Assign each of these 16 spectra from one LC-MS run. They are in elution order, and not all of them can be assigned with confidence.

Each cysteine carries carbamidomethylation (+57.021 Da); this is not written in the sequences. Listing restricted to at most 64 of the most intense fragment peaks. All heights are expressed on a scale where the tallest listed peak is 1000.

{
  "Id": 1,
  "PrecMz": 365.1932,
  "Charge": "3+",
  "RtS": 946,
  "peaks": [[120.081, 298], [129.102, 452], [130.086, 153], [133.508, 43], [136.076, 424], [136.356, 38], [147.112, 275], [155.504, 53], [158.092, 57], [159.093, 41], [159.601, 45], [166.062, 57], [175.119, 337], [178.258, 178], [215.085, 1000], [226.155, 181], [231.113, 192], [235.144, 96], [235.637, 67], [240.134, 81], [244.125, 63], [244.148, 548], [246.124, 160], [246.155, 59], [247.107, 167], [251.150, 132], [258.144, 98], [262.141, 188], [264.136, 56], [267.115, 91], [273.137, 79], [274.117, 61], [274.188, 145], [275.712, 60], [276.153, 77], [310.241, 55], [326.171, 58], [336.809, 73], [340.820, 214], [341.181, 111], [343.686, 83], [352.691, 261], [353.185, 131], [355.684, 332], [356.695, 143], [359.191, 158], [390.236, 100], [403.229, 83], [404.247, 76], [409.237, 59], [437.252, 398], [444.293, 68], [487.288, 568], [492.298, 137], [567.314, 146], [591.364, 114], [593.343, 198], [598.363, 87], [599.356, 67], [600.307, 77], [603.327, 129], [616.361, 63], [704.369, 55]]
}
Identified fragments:
| m/z | ion |
|---|---|
| 147.11 | y1 |
| 276.15 | y2 |
| 404.25 | y3 |
| 567.31 | y4 |
| 704.37 | y5 |
| 352.69 | y5²⁺ |
| 409.24 | y6²⁺ |
| 264.14 | b4²⁺ |
| 129.10 | y1-H2O |
| 130.09 | y1-NH3 |
| 258.14 | y2-H2O |
| 343.69 | y5-H2O²⁺ |
| 359.19 | prec-H2O³⁺ |
| 120.08 | imm. F |
| 136.08 | imm. Y |
Putative peptide: EFLHYKEK
Match confidence: 0.99
Next best: none in contention

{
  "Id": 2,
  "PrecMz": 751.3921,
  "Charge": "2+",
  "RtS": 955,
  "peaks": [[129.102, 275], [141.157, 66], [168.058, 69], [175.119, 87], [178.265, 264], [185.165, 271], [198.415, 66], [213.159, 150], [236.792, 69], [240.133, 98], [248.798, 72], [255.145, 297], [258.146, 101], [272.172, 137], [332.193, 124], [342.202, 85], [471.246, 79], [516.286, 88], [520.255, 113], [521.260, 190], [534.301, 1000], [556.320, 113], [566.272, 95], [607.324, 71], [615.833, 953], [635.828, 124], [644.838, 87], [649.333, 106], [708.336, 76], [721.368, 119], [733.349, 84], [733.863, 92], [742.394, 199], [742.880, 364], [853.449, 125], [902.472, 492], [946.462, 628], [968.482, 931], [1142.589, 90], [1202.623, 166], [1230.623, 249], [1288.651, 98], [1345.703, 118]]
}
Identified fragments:
| m/z | ion |
|---|---|
| 175.12 | y1 |
| 272.17 | y2 |
| 534.30 | y4 |
| 649.33 | y5 |
| 946.46 | y8 |
| 615.83 | y10²⁺ |
| 556.32 | b5 |
| 853.45 | b8 |
| 968.48 | b9 |
| 566.27 | b10²⁺ |
| 1230.62 | b11 |
| 255.15 | y2-NH3 |
| 607.32 | y10-NH3²⁺ |
| 1202.62 | a11 |
| 742.39 | prec-H2O²⁺ |
| 742.88 | prec-NH3²⁺ |
| 240.13 | internal-EK-H2O |
| 258.15 | internal-EK |
Putative peptide: AAEKRPAEDYVPR
Match confidence: 0.99
Next best: none in contention

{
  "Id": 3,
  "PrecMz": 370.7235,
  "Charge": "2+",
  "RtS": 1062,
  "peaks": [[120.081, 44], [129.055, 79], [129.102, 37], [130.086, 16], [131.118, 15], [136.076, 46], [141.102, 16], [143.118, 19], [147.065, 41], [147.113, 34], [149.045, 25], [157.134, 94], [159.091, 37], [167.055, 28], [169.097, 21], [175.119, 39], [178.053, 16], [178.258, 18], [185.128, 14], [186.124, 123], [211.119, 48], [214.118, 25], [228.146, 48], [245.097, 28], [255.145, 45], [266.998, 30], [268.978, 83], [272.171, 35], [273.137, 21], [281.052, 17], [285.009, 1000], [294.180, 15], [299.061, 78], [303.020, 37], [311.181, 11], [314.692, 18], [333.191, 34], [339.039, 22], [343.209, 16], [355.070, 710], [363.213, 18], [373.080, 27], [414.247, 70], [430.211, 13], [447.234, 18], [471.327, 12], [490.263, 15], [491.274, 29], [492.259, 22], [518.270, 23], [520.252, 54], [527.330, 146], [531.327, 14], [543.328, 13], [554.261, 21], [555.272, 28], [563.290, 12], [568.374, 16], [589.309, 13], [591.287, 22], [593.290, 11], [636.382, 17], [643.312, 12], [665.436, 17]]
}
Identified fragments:
| m/z | ion |
|---|---|
| 175.12 | y1 |
| 272.17 | y2 |
| 343.21 | y3 |
| 414.25 | y4 |
| 527.33 | y5 |
| 214.12 | b2 |
| 255.15 | y2-NH3 |
| 186.12 | a2 |
Putative peptide: NVLAAPR
Match confidence: 0.90
Next best: none in contention

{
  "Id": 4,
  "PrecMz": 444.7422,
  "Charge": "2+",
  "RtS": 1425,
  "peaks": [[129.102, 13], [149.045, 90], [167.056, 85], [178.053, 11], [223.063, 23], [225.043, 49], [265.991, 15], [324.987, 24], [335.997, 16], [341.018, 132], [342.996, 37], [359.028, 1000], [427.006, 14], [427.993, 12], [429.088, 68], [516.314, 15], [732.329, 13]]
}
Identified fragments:
| m/z | ion |
|---|---|
| 516.31 | y4 |
Putative peptide: GTDVVLER
Match confidence: 0.60
Next best: none in contention

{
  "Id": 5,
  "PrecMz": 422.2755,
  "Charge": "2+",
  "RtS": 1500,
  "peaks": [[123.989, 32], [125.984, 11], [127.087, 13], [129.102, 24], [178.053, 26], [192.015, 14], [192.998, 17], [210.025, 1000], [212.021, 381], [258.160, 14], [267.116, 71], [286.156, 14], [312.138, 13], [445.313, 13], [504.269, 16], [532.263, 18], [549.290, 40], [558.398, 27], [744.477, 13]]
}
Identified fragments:
| m/z | ion |
|---|---|
| 445.31 | y4 |
| 558.40 | y5 |
| 744.48 | y6 |
| 286.16 | b2 |
| 129.10 | y1-H2O |
| 258.16 | a2 |
Putative peptide: VWIGIKK
Match confidence: 0.90
Next best: none in contention

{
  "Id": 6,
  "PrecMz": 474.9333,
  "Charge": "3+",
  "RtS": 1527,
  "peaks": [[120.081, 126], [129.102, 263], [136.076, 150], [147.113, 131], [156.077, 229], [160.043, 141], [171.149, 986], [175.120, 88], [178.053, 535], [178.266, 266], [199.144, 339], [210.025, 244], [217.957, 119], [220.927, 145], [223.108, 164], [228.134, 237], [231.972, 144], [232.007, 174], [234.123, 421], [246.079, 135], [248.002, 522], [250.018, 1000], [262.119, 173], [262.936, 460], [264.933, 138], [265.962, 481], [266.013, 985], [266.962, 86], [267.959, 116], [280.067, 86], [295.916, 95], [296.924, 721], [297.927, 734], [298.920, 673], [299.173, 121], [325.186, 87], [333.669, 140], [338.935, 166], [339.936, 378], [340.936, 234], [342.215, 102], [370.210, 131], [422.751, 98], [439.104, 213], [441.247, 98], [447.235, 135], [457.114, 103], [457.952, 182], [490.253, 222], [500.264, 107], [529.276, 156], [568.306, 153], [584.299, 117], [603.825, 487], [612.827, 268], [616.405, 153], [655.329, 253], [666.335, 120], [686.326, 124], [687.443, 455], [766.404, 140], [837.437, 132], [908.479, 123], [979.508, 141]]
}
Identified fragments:
| m/z | ion |
|---|---|
| 156.08 | y1 |
| 447.24 | y3 |
| 584.30 | y4 |
| 612.83 | y12²⁺ |
| 199.14 | b2 |
| 908.48 | y8-H2O |
| 979.51 | y9-H2O |
| 568.31 | y11-H2O²⁺ |
| 603.83 | y12-H2O²⁺ |
| 171.15 | a2 |
| 228.13 | internal-VAG |
| 299.17 | internal-AGVA |
| 136.08 | imm. Y |
Putative peptide: VVAGVATALGHKYH
Match confidence: 0.90
Next best: none in contention

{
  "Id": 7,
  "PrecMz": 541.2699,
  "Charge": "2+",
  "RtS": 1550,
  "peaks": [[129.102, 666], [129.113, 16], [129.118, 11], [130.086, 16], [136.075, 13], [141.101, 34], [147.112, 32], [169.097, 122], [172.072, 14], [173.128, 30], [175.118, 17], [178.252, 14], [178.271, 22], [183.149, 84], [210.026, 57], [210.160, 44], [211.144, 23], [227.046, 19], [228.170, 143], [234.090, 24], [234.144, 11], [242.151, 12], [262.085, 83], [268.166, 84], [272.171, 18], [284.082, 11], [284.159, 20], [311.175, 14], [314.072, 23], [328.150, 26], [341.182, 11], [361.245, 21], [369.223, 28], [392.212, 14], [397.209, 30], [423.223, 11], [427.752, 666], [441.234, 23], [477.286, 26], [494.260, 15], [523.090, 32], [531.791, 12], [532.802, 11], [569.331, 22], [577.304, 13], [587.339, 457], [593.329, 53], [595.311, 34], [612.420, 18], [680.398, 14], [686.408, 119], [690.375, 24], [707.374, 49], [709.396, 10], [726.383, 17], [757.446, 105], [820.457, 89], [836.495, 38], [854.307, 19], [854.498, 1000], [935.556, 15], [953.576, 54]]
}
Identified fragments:
| m/z | ion |
|---|---|
| 147.11 | y1 |
| 234.14 | y2 |
| 397.21 | y3 |
| 593.33 | y5 |
| 707.37 | y6 |
| 820.46 | y7 |
| 262.09 | b2 |
| 129.10 | y1-H2O |
| 130.09 | y1-NH3 |
| 234.09 | a2 |
| 136.08 | imm. Y |
Putative peptide: TCINPVYSK
Match confidence: 0.90
Next best: none in contention
Another precursor seems to contribute: KVPAVPETLK (2+, m/z 541.33): b2 228.17, y3 361.25, y5 587.34, y6 686.41, y7 757.45, y8 854.50, b9 935.56

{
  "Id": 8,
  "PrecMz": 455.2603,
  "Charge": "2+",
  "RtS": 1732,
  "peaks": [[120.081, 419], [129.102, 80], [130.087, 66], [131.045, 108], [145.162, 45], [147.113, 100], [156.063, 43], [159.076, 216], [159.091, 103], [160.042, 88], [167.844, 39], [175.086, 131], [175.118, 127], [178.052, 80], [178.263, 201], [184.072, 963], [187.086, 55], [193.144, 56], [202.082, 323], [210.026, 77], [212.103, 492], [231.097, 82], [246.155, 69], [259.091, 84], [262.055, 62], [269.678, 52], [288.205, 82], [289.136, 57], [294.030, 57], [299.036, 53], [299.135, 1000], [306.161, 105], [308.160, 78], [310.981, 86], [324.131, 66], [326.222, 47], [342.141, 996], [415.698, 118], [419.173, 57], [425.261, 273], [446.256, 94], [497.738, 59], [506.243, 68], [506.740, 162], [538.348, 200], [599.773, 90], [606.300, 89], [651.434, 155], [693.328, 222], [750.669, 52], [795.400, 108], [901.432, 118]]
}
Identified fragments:
| m/z | ion |
|---|---|
| 175.12 | y1 |
| 288.21 | y2 |
| 425.26 | y3 |
| 538.35 | y4 |
| 269.68 | y4²⁺ |
| 651.43 | y5 |
| 326.22 | y5²⁺ |
| 259.09 | b2 |
| 231.10 | a2 |
| 446.26 | prec-H2O²⁺ |
Putative peptide: EEILHLR
Match confidence: 0.90
Next best: none in contention

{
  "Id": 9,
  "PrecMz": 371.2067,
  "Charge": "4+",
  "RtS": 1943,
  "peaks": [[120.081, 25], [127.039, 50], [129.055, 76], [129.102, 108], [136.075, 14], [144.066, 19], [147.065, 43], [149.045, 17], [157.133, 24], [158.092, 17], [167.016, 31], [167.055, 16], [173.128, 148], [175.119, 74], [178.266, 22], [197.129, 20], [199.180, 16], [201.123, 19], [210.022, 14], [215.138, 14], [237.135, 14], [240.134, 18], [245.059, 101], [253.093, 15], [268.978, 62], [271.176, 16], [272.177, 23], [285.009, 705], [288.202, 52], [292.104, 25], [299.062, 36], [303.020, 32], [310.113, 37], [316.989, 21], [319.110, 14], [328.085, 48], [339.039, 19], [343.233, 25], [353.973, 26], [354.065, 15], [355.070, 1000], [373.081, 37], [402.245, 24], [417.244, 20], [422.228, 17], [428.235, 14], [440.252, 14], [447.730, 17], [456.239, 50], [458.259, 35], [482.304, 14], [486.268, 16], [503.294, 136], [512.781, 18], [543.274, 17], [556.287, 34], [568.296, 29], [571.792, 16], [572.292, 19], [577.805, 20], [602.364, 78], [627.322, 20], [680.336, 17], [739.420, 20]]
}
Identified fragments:
| m/z | ion |
|---|---|
| 175.12 | y1 |
| 288.20 | y2 |
| 402.25 | y3 |
| 503.29 | y4 |
| 602.36 | y5 |
| 739.42 | y6 |
| 456.24 | y8²⁺ |
| 512.78 | y9²⁺ |
| 201.12 | b2 |
| 458.26 | b4 |
| 158.09 | y1-NH3 |
| 271.18 | y2-NH3 |
| 486.27 | y4-NH3 |
| 447.73 | y8-NH3²⁺ |
| 568.30 | y10-H2O²⁺ |
| 440.25 | b4-H2O |
| 173.13 | a2 |
| 310.11 | internal-GDH |
Putative peptide: SIKELGDHVTNLR
Match confidence: 0.99
Next best: none in contention

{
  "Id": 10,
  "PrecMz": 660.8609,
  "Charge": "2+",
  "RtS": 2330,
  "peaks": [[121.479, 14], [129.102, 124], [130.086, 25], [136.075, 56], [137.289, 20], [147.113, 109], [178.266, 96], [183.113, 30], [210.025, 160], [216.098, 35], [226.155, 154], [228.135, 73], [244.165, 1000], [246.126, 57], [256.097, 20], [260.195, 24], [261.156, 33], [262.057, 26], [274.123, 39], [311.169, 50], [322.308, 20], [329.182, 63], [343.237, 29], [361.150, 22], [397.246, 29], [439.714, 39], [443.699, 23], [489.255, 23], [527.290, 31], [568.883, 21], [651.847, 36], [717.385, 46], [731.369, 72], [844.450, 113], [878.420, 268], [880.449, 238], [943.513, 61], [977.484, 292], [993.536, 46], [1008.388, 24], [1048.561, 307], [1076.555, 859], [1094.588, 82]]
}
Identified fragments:
| m/z | ion |
|---|---|
| 147.11 | y1 |
| 717.39 | y6 |
| 880.45 | y7 |
| 226.16 | b2 |
| 129.10 | y1-H2O |
| 130.09 | y1-NH3 |
| 651.85 | prec-H2O²⁺ |
| 136.08 | imm. Y |
Putative peptide: KPSKYDLENVK
Match confidence: 0.90
Next best: none in contention

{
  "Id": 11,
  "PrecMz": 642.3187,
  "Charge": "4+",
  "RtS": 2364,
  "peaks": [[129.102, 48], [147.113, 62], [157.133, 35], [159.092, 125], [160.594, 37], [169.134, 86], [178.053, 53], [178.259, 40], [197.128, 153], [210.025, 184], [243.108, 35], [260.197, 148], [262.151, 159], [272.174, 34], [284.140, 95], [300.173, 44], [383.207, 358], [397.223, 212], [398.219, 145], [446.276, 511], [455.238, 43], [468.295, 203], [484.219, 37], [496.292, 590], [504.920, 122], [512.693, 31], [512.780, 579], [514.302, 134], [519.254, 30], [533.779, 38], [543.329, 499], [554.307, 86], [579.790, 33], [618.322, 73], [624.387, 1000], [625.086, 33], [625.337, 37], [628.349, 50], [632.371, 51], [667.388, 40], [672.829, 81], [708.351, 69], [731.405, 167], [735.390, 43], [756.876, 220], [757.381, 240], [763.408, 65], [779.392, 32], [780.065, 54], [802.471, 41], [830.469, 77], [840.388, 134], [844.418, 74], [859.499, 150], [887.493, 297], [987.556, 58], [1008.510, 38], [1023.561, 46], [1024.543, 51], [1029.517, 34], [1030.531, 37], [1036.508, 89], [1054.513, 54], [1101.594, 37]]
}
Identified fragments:
| m/z | ion |
|---|---|
| 757.38 | y6 |
| 844.42 | y7 |
| 1029.52 | y9 |
| 579.79 | y10²⁺ |
| 672.83 | y11²⁺ |
| 708.35 | y12²⁺ |
| 756.88 | y13²⁺ |
| 504.92 | y13³⁺ |
| 779.39 | y21³⁺ |
| 1054.51 | b10 |
| 840.39 | b8-H2O |
| 1036.51 | b10-H2O |
| 519.25 | b10-NH3²⁺ |
| 159.09 | imm. W |
Putative peptide: ETSPTRGEPVPAWEGKSPEQEVR
Match confidence: 0.90
Next best: none in contention

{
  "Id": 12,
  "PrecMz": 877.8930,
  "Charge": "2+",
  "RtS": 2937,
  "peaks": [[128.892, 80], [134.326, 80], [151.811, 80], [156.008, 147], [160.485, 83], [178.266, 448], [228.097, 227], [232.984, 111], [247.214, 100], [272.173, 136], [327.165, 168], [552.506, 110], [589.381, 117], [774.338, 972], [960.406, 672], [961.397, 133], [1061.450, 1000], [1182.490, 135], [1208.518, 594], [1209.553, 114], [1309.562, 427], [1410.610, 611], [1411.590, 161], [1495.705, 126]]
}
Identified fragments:
| m/z | ion |
|---|---|
| 272.17 | y2 |
| 774.34 | y6 |
| 960.41 | y8 |
| 1061.45 | y9 |
| 1208.52 | y10 |
| 1309.56 | y11 |
| 1410.61 | y12 |
| 228.10 | b3-H2O |
| 327.17 | b4-H2O |
Putative peptide: ASSVTTFTGEPNMCPR
Match confidence: 0.90
Next best: none in contention

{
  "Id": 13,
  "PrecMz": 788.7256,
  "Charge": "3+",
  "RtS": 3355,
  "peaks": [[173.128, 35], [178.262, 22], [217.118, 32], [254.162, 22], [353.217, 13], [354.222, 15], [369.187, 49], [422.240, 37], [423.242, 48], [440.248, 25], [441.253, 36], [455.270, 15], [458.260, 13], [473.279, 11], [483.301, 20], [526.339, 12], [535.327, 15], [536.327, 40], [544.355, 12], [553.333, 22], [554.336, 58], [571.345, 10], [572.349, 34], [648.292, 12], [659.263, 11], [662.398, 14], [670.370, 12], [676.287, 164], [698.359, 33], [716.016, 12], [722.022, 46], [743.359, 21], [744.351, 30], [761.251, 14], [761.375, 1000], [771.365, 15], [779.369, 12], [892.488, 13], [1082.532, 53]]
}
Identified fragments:
| m/z | ion |
|---|---|
| 662.40 | y6 |
| 892.49 | y8 |
| 1082.53 | y19²⁺ |
| 722.02 | y19³⁺ |
| 173.13 | a2 |
Putative peptide: SLPELDRDKSDSETEGLVFAR
Match confidence: 0.60
Next best: none in contention

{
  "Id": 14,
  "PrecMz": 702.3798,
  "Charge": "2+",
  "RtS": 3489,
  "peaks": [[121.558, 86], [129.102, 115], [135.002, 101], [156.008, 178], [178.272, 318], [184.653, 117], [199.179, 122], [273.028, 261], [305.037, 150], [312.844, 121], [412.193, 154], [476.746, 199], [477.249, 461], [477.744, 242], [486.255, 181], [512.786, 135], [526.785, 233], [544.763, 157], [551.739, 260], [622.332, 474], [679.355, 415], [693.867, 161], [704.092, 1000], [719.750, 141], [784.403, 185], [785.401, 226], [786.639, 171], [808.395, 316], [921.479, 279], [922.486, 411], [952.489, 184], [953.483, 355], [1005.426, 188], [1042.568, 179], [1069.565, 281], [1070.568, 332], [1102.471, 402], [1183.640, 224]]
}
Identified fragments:
| m/z | ion |
|---|---|
| 808.40 | y6 |
| 921.48 | y7 |
| 693.87 | prec-NH3²⁺ |
Putative peptide: KKEPLIFDEER
Match confidence: 0.60
Next best: none in contention

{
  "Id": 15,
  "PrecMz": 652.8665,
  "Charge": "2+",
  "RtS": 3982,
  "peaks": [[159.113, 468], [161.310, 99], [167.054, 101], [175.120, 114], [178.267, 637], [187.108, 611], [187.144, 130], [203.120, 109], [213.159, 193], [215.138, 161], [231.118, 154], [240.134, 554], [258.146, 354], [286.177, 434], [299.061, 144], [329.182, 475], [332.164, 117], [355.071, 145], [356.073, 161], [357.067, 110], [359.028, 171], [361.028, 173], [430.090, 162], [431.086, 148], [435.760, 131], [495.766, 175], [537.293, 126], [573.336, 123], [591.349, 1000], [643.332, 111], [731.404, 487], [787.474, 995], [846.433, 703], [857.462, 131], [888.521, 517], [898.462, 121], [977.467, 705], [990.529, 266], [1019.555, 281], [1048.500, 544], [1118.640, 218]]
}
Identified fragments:
| m/z | ion |
|---|---|
| 591.35 | y5 |
| 787.47 | y7 |
| 888.52 | y8 |
| 1019.56 | y9 |
| 1118.64 | y10 |
| 187.11 | b2 |
| 286.18 | b3 |
| 573.34 | y5-H2O |
| 435.76 | y8-H2O²⁺ |
| 159.11 | a2 |
| 332.16 | internal-VMT |
Putative peptide: SVVMTPVPLFSK
Match confidence: 0.90
Next best: none in contention

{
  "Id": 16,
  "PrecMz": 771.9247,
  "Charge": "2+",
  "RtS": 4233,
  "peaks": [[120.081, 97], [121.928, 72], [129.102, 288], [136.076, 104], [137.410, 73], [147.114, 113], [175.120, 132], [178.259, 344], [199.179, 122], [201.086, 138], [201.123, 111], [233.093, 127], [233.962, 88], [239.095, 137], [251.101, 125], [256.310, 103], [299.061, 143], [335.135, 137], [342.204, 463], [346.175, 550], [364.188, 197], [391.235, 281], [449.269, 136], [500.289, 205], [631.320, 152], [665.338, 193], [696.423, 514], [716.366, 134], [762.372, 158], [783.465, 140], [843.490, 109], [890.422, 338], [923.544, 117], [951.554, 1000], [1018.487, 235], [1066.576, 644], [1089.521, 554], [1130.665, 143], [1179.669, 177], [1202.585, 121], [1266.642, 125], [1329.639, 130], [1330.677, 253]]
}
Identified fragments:
| m/z | ion |
|---|---|
| 147.11 | y1 |
| 696.42 | y6 |
| 783.47 | y7 |
| 951.55 | y9 |
| 1066.58 | y10 |
| 1179.67 | y11 |
| 251.10 | b2 |
| 364.19 | b3 |
| 129.10 | y1-H2O |
| 233.09 | b2-H2O |
| 346.18 | b3-H2O |
| 136.08 | imm. Y |
Putative peptide: YSLIDPASPPELLK
Match confidence: 0.99
Next best: none in contention
Another precursor seems to contribute: LDLIAQQMMPEVR (2+, m/z 772.40): y1 175.12, b3 342.20, y5 631.32, y7 890.42, y8 1018.49, y9 1089.52

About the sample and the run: The biological material was derived from Mus musculus. 80S monosomes isolated; proteins extracted in urea buffer, trypsin digested, desalted on tC18 Sep-Pak; nanoLC (Easy-nLC 1200, PepMap C18 trap and 25 cm analytical column) coupled to Orbitrap Fusion Lumos. Protease used: trypsin. The spectra come from Orbitrap Fusion Lumos, and fragmentation was by HCD.